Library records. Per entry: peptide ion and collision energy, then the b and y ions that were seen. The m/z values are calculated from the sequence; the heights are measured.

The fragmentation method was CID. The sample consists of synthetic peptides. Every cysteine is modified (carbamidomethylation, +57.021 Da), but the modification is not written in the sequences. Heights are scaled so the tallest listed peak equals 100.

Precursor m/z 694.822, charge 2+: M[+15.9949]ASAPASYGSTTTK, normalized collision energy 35
219.080 11 [b2]
306.112 6 [b3]
349.208 3 [y3]
377.149 12 [b4]
450.256 3 [y4]
458.225 2 [y9^2+]
474.202 1 [b5]
506.751 10 [y10^2+]
537.288 3 [y5]
542.269 8 [y11^2+]
545.239 5 [b6]
585.786 9 [y12^2+]
594.309 20 [y6]
632.271 6 [b7]
757.373 10 [y7]
795.334 5 [b8]
844.405 10 [y8]
852.356 2 [b9]
915.442 2 [y9]
939.388 2 [b10]
1012.495 100 [y10]
1040.435 2 [b11]
1083.532 26 [y11]
1141.483 2 [b12]
1170.564 21 [y12]
1242.531 3 [b13]

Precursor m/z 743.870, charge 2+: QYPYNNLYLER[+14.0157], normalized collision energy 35
292.129 6 [b2]
318.177 3 [y2]
431.261 7 [y3]
594.325 13 [y4]
598.309 100 [y9^2+]
679.841 3 [y10^2+]
707.409 7 [y5]
821.452 7 [y6]
935.495 7 [y7]
1098.558 3 [y8]
1195.611 40 [y9]

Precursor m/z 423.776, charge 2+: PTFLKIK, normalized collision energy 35
147.113 6 [y1]
199.108 31 [b2]
260.197 8 [y2]
324.726 2 [y5^2+]
346.176 6 [b3]
375.250 8 [y6^2+]
388.292 10 [y3]
459.260 8 [b4]
501.376 22 [y4]
587.355 10 [b5]
648.444 100 [y5]
700.439 18 [b6]
749.492 39 [y6]

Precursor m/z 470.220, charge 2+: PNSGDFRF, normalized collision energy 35
166.086 10 [y1]
212.103 60 [b2]
299.135 19 [b3]
321.156 2 [y5^2+]
322.187 68 [y2]
356.156 7 [b4]
364.672 2 [y6^2+]
387.680 19 [b7^2+]
421.693 10 [y7^2+]
584.283 13 [y4]
618.252 1 [b6]
641.304 30 [y5]
728.336 100 [y6]
774.353 6 [b7]
842.379 34 [y7]

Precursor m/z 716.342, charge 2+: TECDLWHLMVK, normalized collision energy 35
231.098 7 [b2]
246.181 8 [y2]
314.186 2 [y5^2+]
377.222 21 [y3]
391.128 4 [b3]
407.226 2 [y6^2+]
463.768 1 [y7^2+]
471.692 18 [b7^2+]
490.306 35 [y4]
506.155 13 [b4]
521.281 2 [y8^2+]
528.234 8 [b8^2+]
593.755 7 [b9^2+]
601.296 100 [y9^2+]
619.239 9 [b5]
627.365 64 [y5]
643.289 8 [b10^2+]
665.818 15 [y10^2+]
805.319 11 [b6]
813.444 67 [y6]
926.528 31 [y7]
942.377 24 [b7]
1041.555 27 [y8]
1055.462 35 [b8]
1186.502 30 [b9]
1201.586 46 [y9]
1285.570 37 [b10]